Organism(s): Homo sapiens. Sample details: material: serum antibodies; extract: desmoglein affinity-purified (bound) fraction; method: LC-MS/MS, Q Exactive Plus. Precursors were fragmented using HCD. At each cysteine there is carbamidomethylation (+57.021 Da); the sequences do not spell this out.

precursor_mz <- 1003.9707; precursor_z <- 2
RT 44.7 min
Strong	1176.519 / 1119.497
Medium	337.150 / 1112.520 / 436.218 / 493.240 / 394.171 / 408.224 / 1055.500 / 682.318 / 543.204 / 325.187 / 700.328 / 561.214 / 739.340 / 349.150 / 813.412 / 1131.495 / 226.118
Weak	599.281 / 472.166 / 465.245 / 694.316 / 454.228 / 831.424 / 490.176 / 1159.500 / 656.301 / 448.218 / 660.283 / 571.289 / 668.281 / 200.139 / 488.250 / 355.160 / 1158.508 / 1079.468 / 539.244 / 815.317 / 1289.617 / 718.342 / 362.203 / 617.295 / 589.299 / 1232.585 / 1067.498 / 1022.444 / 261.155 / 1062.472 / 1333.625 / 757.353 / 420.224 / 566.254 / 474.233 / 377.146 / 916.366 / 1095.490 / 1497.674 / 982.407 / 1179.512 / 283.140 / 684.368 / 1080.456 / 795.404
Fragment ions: y2 (261.155), int(PQV) (325.187), b3-18 (337.150), b3 (355.160), y3 (362.203), b4-18 (436.218), b4 (454.228), int(PQVY) (488.250), int(PPSQE) (539.244), a5 (589.299), b5-18 (599.281), b5 (617.295), b6-18 (700.328), b6 (718.342), b7-18 (813.412), b7 (831.424), y8 (982.407), y9 (1079.468), y10-64 (1112.520), y10-18 (1158.508), y10-17 (1159.500), y10 (1176.519), y11 (1289.617)
Ranking:
#1 EPQVYTLPPSQEEM[Oxidation]TKN | 99%
Calculated mass: 2005.9303 Da; Mass error: -1.7 ppm; Explained intensity: 46%; From protein: Immunoglobulin heavy constant gamma 4 (IGHG4, P01861); Protein positions: 225-241; Precursor neutral mass: 2005.927 Da